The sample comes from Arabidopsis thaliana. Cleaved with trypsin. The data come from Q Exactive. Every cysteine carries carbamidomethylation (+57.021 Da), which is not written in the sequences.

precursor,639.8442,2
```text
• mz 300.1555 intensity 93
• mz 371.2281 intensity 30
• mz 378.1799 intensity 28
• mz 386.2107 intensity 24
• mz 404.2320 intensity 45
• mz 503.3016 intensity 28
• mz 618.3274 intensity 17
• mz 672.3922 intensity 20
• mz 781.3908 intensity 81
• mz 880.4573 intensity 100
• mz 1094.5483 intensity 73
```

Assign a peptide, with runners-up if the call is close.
{"LADVVYDVWAK": 0.99}

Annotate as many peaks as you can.
b3+: 300.1555
y3+: 404.2320
y4+: 503.3016
y5+: 618.3274
y6+: 781.3908
y7+: 880.4573
y9+: 1094.5483

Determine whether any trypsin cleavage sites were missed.
Count: 0.